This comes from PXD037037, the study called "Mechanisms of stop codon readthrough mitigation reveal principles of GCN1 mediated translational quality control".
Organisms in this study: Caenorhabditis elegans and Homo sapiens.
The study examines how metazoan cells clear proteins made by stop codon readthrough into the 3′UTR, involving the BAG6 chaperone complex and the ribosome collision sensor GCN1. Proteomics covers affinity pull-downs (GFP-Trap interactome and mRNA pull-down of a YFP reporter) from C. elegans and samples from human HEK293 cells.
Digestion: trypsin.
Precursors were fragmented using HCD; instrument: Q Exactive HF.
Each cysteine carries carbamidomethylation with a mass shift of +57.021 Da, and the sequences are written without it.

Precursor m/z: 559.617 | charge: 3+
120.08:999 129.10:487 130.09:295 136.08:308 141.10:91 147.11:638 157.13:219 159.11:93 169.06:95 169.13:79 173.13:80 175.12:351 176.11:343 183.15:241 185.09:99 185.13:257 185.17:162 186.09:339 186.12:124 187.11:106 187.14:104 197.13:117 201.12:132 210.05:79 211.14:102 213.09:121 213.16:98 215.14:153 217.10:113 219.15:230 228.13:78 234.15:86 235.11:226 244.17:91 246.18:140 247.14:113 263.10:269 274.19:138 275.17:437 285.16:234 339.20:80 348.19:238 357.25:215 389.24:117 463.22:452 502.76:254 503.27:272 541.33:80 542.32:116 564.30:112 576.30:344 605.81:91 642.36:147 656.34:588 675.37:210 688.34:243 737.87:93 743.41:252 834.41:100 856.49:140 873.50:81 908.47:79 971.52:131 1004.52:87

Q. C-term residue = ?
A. That is lysine (K).

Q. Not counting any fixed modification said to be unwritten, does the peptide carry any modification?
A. Yes. To be listed: deamidation on N13.

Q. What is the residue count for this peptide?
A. 17 residues long.

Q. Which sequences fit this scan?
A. ANVVSDSSEIVLN[Deamidated]GGSK
Confidence: 0.99

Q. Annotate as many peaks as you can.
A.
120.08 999 none
129.10 487 y1-H2O
130.09 295 y1-NH3
136.08 308 none
141.10 91 none
147.11 638 y1
157.13 219 none
159.11 93 none
169.06 95 b2-NH3
169.13 79 none
173.13 80 none
175.12 351 none
176.11 343 none
183.15 241 none
185.09 99 none
185.13 257 none
185.17 162 none
186.09 339 b2
186.12 124 none
187.11 106 none
187.14 104 none
197.13 117 none
201.12 132 none
210.05 79 none
211.14 102 none
213.09 121 none
213.16 98 none
215.14 153 none
217.10 113 none
219.15 230 none
228.13 78 none
234.15 86 y2
235.11 226 none
244.17 91 none
246.18 140 none
247.14 113 none
263.10 269 none
274.19 138 none
275.17 437 none
285.16 234 b3
339.20 80 none
348.19 238 y4
357.25 215 none
389.24 117 none
463.22 452 y5
502.76 254 y10++
503.27 272 y10++ 13C
541.33 80 none
542.32 116 none
564.30 112 none
576.30 344 y6
605.81 91 none
642.36 147 none
656.34 588 none
675.37 210 y7
688.34 243 y14-NH3++
737.87 93 y15-NH3++
743.41 252 none
834.41 100 none
856.49 140 none
873.50 81 none
908.47 79 none
971.52 131 none
1004.52 87 none

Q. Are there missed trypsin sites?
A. No missed cleavages.

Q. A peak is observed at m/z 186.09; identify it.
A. At m/z 186.09: b2, corresponding to the first 2 residues (AN), charge 1+.

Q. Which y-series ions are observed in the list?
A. y1, y2, y4, y5, y6, y7 and y10.